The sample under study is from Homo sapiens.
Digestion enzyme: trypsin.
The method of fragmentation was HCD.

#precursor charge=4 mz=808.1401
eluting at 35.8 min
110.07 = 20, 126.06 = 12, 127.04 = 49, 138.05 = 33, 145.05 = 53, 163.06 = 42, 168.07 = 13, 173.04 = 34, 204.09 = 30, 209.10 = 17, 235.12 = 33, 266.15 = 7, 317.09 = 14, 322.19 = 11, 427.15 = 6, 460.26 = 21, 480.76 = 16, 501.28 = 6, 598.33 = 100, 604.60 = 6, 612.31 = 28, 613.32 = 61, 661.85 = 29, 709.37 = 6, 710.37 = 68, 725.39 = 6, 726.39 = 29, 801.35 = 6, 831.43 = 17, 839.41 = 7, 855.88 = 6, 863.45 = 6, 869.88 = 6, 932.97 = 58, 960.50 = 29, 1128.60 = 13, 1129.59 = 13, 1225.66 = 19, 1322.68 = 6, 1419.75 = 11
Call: (+42.01)-GSEEMGGGPGAPHEGPLHAPPPPAPHQPPAASR
Match probability: 90%
Modified residues: acetylation on the N-terminus; Calculated mass: 3228.5159 Da; Cleavages seen: 10 of 32; Species: Homo sapiens; Observed mass: 3228.531 Da; Order taken from the database: G1-A11, P12-A19, P23-A24, P29-R33
What each peak is:
H immonium: 110.07
int HA: 209.10
int PH: 235.12
int APP: 266.15
int LHA: 322.19
b4-H2O: 427.15
int PPPPA: 460.26
y9^2: 480.76
y5: 501.28
y6: 598.33
y12^2: 613.32
y13^2: 661.85
y7-NH3: 709.37
y14^2: 710.37
y7: 726.39
y8: 863.45
y9: 960.50
y11: 1128.60
y22^2: 1129.59
y12: 1225.66
y13: 1322.68
y14: 1419.75